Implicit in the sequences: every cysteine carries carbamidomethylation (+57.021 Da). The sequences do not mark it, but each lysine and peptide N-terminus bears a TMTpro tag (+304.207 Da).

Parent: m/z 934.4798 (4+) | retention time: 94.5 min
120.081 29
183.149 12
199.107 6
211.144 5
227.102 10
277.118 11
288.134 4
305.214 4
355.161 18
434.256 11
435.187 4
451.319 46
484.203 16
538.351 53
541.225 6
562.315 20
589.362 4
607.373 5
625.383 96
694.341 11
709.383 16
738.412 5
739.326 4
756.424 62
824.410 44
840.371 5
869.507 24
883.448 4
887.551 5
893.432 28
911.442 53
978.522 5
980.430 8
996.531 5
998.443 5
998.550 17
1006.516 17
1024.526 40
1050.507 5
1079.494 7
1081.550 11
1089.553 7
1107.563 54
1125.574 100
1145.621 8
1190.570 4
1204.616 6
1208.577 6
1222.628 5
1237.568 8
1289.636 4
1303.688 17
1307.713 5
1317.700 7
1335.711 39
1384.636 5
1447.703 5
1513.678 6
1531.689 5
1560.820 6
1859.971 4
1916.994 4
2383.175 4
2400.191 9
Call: EQFDSLTPLPEQEGPTTGTVGTFELMSSK 0.99
Modifications: only the fixed ones; Calculated mass: 3733.8894 Da; Error: +0.2 ppm; Matched intensity: 89%; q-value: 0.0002; Protein's organism: Rattus norvegicus; Precursor neutral mass: 3733.890 Da; Residues whose order the peaks leave open: P10-E13, P15-T17, G18-V20, G21-T22
Peak labels: b7 = 1125.574, y3 = 625.383, y4 = 756.424, b7-H2O = 1107.563, y2 = 538.351, b5 = 911.442, y1 = 451.319, b4 = 824.410, b6 = 1024.526, b9 = 1335.711, imm F = 120.081, b5-H2O = 893.432, y5 = 869.507, b2 = 562.315, internal-PEQ = 355.161, y6 = 998.550, b6-H2O = 1006.516, y9 = 1303.688, b3 = 709.383, internal-PEQE = 484.203, internal-PL-CO = 183.149, internal-FE = 277.118, internal-PLPEQE = 694.341, b1 = 434.256, internal-PE = 227.102, y20 = 2400.191, y7 = 1145.621, b9-H2O = 1317.700, b8-H2O = 1204.616, internal-PEQEG = 541.225, internal-TP = 199.107, y12 = 1560.820, y4-H2O = 738.412, internal-PL = 211.144, y3-H2O = 607.373, a6 = 996.531, b8 = 1222.628, a9 = 1307.713, y15 = 1859.971, y20-NH3 = 2383.175, internal-GTFE = 435.187, y16 = 1916.994, a5 = 883.448, intact tag = 305.214

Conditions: Biological source: Rattus norvegicus. Conditions of this sample: material: hippocampus; time: aged (70 weeks old at start); tmt mix: ethanol gavage and water gavage rats; fraction: 21. Digestion: trypsin. The instrument used was Q Exactive HF.